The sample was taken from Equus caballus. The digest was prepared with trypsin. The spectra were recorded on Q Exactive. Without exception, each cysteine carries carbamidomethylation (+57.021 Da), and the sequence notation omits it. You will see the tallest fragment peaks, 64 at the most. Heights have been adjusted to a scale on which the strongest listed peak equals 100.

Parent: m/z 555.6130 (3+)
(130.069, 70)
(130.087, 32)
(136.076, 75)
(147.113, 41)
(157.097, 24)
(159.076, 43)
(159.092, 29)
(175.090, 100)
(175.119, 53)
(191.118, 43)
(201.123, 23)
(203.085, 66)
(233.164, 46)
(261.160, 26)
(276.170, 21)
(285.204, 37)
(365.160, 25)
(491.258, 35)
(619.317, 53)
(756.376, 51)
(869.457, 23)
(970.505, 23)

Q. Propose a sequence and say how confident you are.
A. {"MAFLTMTLHQGGTTR": "99%"}

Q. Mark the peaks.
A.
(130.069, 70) ?
(130.087, 32) ?
(136.076, 75) ?
(147.113, 41) ?
(157.097, 24) ?
(159.076, 43) int GT
(159.092, 29) ?
(175.090, 100) a2
(175.119, 53) y1
(191.118, 43) ?
(201.123, 23) ?
(203.085, 66) b2
(233.164, 46) int FL-CO
(261.160, 26) int FL
(276.170, 21) y2
(285.204, 37) ?
(365.160, 25) ?
(491.258, 35) y5
(619.317, 53) y6
(756.376, 51) y7
(869.457, 23) y8
(970.505, 23) y9

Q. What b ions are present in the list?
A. b2.

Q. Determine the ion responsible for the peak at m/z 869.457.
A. You are looking at y8 at m/z 869.457, which corresponds to the last 8 residues (LHQGGTTR), charge 1+.

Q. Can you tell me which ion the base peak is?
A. The ion a2 gives the peak at m/z 175.090; it corresponds to the first 2 residues (MA), charge 1+, minus CO.

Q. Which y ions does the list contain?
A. y1, y2, y5, y6, y7, y8 and y9.